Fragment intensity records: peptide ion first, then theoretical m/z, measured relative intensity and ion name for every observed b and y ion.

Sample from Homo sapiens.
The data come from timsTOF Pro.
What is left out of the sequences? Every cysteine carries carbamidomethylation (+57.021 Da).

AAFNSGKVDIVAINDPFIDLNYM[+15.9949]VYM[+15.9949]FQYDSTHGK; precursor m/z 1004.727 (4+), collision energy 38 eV
<pre>
551.798   1000 = b11++
643.859   370 = b13++
958.403   292 = y15++
587.317   275 = b12++
1003.521   254 = b10+
1072.459   242 = y17++
502.264   239 = b10++
758.394   210 = b15++
901.382   198 = y14++
1251.061   176 = y20++
775.410   174 = b8+
1365.596   169 = y22++
1515.780   164 = b15+
1308.575   159 = y21++
676.341   157 = b7+
548.246   150 = b6+
491.225   147 = b5+
1173.626   142 = b12+
442.241   123 = y4+
890.437   99 = b9+
1286.710   92 = b13+
529.273   63 = y5+
1102.589   24 = b11+
</pre>

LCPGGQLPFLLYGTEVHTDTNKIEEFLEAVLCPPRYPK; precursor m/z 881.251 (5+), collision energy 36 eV
<pre>
924.472   1000 = y15++
757.436   929 = y6+
726.360   905 = b7+
981.014   827 = y16++
515.779   803 = y8++
660.383   795 = y5+
274.122   779 = b2+
1045.061   779 = y17++
795.429   662 = y13++
371.175   543 = b3+
1157.562   543 = b21++
613.276   536 = b6+
917.466   465 = y7+
970.482   402 = b9+
1200.656   386 = y10+
1030.550   315 = y8+
1083.566   205 = b10+
</pre>

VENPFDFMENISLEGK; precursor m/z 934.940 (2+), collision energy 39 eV
<pre>
533.293   1000 = y5+
343.161   940 = b3+
760.420   871 = y7+
333.177   757 = y3+
702.309   673 = b6+
587.282   579 = b5+
1020.503   574 = y9+
446.261   544 = y4+
849.378   520 = b7+
889.463   510 = y8+
1282.598   495 = y11+
646.377   470 = y6+
1336.588   436 = b11+
229.118   411 = b2+
1526.720   381 = y13+
1167.571   356 = y10+
980.418   332 = b8+
440.214   312 = b4+
1109.461   292 = b9+
1223.504   248 = b10+
1536.704   144 = b13+
</pre>

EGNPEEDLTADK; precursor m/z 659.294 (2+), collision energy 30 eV
<pre>
662.336   1000 = y6+
333.177   889 = y3+
1017.474   672 = y9+
301.114   617 = b3+
791.378   570 = y7+
262.140   481 = y2+
547.309   451 = y5+
434.225   379 = y4+
884.363   379 = b8+
985.411   366 = b9+
1131.516   319 = y10+
920.421   183 = y8+
656.252   119 = b6+
</pre>

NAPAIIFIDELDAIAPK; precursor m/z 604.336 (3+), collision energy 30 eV
<pre>
244.166   1000 = y2+
614.351   830 = y6+
672.874   494 = y12++
315.203   435 = y3+
856.477   294 = y8+
971.504   294 = y9+
727.435   288 = y7+
727.414   235 = b7+
499.324   112 = y5+
</pre>

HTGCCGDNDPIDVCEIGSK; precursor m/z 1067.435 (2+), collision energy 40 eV
<pre>
792.392   1000 = y7+
693.324   847 = y6+
1232.583   493 = y11+
616.197   407 = b5+
533.293   353 = y5+
1017.315   207 = b9+
404.250   60 = y4+
</pre>

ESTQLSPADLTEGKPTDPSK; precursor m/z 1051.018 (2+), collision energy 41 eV
<pre>
559.272   1000 = b5+
331.198   989 = y3+
1042.505   910 = b10+
958.484   865 = y9+
646.304   719 = b6+
1172.616   416 = y11+
1272.595   292 = b12+
644.325   225 = y6+
</pre>

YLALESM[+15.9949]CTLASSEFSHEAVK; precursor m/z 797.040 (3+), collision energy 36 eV
<pre>
348.192   1000 = b3+
817.420   881 = y7+
317.218   827 = y3+
583.320   792 = y5+
517.251   786 = y9++
856.885   744 = y15++
560.767   726 = y10++
277.155   720 = b2+
596.286   702 = y11++
1021.464   673 = y18++
703.352   530 = y13++
590.318   518 = b5+
1113.525   506 = y20++
964.922   464 = y17++
1120.527   440 = y10+
461.276   351 = b4+
783.367   345 = y14++
1056.982   333 = y19++
446.261   327 = y4+
670.352   327 = y6+
1304.648   322 = y12+
900.401   303 = y16++
1072.469   303 = b19++
946.463   292 = y8+
984.417   190 = b8+
824.386   131 = b7+
1191.564   131 = y11+
1033.495   60 = y9+
</pre>